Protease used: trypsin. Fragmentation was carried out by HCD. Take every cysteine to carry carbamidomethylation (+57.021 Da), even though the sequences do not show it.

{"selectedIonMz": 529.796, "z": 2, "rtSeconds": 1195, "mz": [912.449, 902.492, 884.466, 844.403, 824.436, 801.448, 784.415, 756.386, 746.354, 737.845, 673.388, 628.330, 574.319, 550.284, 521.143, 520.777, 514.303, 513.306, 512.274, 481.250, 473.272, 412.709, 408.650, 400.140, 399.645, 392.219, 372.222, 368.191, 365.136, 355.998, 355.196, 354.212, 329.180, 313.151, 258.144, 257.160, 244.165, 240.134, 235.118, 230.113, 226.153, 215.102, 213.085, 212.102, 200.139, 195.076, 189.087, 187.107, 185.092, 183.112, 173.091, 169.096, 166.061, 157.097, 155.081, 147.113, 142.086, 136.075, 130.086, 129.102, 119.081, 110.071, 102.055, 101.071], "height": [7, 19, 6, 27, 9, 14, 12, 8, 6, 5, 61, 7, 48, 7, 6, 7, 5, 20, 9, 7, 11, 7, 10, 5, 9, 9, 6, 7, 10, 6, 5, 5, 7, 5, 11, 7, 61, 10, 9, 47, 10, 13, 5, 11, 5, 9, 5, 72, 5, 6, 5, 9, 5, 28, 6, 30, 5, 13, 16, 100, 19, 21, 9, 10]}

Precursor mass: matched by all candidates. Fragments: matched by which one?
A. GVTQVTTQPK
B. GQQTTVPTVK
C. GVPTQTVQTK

GVTQVTTQPK, listed as A. Matched b and y fragment ions: 10 for A, 1 for B and 4 for C.

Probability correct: 99%
Interpreted peaks: 101.071 is Imm-Q | 129.102 is a2 | 130.086 is y1-NH3 | 147.113 is y1 | 157.097 is b2 | 212.102 is internal TQ-H2O | 226.153 is y2-H2O | 230.113 is internal TQ | 240.134 is b3-H2O | 244.165 is y2 | 258.144 is b3 | 329.180 is internal VTQ | 354.212 is y3-H2O | 355.196 is y3-NH3 | 368.191 is b4-H2O | 372.222 is y3 | 392.219 is y7-H2O 2+ | 473.272 is y4 | 574.319 is y5 | 673.388 is y6 | 784.415 is y7-NH3 | 801.448 is y7 | 902.492 is y8